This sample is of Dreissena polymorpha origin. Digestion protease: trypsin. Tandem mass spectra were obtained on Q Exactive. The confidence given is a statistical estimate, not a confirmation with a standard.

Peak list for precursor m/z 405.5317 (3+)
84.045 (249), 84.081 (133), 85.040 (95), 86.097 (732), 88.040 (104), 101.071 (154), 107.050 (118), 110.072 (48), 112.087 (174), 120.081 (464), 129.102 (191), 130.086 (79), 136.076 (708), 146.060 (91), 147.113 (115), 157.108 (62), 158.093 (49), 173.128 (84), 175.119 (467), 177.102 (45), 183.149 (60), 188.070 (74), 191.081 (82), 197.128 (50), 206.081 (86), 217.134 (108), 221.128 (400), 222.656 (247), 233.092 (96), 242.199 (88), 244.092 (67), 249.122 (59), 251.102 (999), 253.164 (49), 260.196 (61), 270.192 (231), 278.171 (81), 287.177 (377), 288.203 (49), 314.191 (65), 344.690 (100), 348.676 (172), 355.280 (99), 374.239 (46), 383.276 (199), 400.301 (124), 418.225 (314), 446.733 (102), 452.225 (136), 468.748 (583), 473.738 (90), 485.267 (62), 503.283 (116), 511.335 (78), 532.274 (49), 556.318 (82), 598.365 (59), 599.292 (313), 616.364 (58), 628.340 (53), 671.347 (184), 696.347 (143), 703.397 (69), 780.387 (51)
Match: DYTFDEIRR
How sure: 99%
Modified residues: none
Formula: C53H79N15O18
Calculated monoisotopic mass: 1213.5728 Da
Bond coverage: 6 of 8
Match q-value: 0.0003
Precursor neutral mass: 1213.573 Da
Residues whose order the peaks leave open: D1-Y2, I7-R8
Fragment ions:
- immonium E-H2O, 84.05
- immonium L/I, 86.10
- a(1), 88.04
- immonium R-NH3, 112.09
- immonium F, 120.08
- immonium Y, 136.08
- y(1)-H2O, 157.11
- y(1)-NH3, 158.09
- y(1), 175.12
- internal-TF-CO, 221.13
- y(3)^2, 222.66
- internal-IR-CO, 242.20
- internal-TF, 249.12
- a(2), 251.10
- internal-IR, 270.19
- y(4)-H2O^2, 278.17
- y(4)^2, 287.18
- y(2)-NH3, 314.19
- y(5)^2, 344.69
- y(6)^2, 418.23
- y(7)^2, 468.75
- y(4)-NH3, 556.32
- y(5)-NH3, 671.35